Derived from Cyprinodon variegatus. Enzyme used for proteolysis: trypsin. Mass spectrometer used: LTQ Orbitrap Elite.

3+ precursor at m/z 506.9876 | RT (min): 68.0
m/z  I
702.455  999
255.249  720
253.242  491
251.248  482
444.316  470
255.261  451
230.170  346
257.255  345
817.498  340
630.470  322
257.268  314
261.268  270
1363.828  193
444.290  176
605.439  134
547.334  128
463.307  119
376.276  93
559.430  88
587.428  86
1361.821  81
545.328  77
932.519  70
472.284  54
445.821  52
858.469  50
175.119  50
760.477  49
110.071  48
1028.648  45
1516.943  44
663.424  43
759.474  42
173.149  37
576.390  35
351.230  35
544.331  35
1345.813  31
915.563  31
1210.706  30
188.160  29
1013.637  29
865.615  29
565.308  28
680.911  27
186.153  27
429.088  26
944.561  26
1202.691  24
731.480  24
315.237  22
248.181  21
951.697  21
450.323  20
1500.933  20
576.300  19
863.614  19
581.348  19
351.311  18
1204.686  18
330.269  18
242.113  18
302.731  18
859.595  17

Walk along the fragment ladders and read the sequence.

Precursor at m/z 506.9876 and 3+, hence neutral mass 1517.941 Da.

Series: y; read from: C-terminus; start: water plus a proton (19.018):
y1 376.276: +357.258 = K(+229.16)
y2 463.307: +87.031 = S
y3 576.390: +113.083 = L/I
y4 663.424: +87.034 = S
y5 760.477: +97.053 = P
y6 817.498: +57.021 = G
y7 932.519: +115.021 = D
Remainder from the last y ion to MH+: 586.43 = K(+229.16) with the terminal +229.16

Reading from the N-terminal end, the b series starts at a proton (1.007):
b1 587.428: +586.421 = K(+229.16) with the terminal +229.16
b2 702.455: +115.027 = D
b3 759.474: +57.019 = G

The matched sequence, [TMT6plex]-K[TMT6plex]DGPSLSK[TMT6plex], has a theoretical mass of 1517.939 Da. Note that the steps do not separate L from I.

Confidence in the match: confident, 99%
Peak identities:
376.28	y(1)
463.31	y(2)
576.39	y(3)
663.42	y(4)
760.48	y(5)
817.50	y(6)
932.52	y(7)
587.43	b(1)
702.46	b(2)
759.47	b(3)
472.28	b(5)(2+)
559.43	a(1)
731.48	a(3)
242.11	GPS internal
230.17	cleaved tag